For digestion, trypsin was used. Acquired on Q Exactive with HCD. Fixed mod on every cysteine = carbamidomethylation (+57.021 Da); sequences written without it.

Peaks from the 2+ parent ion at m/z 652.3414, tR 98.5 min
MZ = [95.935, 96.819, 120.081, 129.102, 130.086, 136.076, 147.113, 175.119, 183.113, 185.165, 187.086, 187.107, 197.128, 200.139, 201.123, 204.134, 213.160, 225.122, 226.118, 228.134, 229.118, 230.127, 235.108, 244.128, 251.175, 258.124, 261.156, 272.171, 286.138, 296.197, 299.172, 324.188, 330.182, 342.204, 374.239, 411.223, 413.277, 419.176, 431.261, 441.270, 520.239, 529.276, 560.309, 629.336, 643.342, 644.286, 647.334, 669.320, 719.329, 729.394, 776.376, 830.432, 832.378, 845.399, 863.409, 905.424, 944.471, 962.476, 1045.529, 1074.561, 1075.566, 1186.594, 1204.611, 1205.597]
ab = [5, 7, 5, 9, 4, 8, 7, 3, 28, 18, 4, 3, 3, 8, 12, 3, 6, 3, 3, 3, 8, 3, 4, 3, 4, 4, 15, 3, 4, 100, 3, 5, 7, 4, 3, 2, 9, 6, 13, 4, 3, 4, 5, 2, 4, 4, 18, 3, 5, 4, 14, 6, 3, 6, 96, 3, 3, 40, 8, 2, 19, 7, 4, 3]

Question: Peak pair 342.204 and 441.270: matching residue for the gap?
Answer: Measured gap 99.066 versus residue mass 99.068: a match to valine (V).

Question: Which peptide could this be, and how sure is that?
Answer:
#1 VT(fo)LVSESEGLNK (high)

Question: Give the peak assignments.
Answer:
y1-H2O 129.102
y1-NH3 130.086
y1 147.113
internal LV-CO 185.165
internal VS 187.107
internal LN-CO 200.139
a2 201.123
internal LV 213.160
internal LN 228.134
b2 229.118
y2-NH3 244.128
y2 261.156
b3-H2O 324.188
b3 342.204
y3 374.239
a4 413.277
y4 431.261
b4 441.270
y10-H2O^2 529.276
y5 560.309
p-H2O^2 643.342
y6 647.334
y7 776.376
y8-H2O 845.399
y8 863.409
y9-H2O 944.471
y9 962.476
y10 1075.566
y11-H2O 1186.594
y11 1204.611